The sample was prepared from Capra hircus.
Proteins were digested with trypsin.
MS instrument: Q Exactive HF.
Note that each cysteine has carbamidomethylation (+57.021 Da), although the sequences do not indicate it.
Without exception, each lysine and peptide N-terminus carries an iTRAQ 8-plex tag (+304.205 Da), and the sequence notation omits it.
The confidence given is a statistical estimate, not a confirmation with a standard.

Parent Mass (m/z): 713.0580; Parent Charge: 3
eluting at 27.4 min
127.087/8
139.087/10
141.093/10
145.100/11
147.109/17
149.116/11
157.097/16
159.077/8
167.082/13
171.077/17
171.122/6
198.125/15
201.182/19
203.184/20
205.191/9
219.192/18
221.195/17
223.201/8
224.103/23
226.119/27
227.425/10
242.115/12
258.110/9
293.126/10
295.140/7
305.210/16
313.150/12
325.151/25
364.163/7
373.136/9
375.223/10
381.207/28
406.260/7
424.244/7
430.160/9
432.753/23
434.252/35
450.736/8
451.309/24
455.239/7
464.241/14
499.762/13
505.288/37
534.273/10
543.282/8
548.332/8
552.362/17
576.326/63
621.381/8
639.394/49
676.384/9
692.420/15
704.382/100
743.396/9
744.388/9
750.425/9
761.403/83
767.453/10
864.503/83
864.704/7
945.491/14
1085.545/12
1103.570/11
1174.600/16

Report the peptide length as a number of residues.
Number of residues: 16.

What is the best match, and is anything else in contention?
- EAAQGPSASAVPQSTK - 99%

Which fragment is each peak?
- int(SA), 159.077
- int(PQ), 226.119
- int(PQS-H2O), 295.140
- intact tag, 305.210
- int(PQS), 313.150
- y4-H2O(2+), 375.223
- a1, 406.260
- y5-NH3(2+), 424.244
- y5(2+), 432.753
- b1, 434.252
- y1, 451.309
- b2, 505.288
- a3, 548.332
- y2, 552.362
- b3, 576.326
- y3-H2O, 621.381
- y3, 639.394
- a4, 676.384
- b4, 704.382
- b5-H2O, 743.396
- y4-NH3, 750.425
- b5, 761.403
- y4, 767.453
- y5, 864.503
- b7, 945.491
- b9-H2O, 1085.545
- b10, 1174.600

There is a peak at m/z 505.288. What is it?
Ion b2 is the peak at m/z 505.288: the first 2 residues (EA), charge 1+.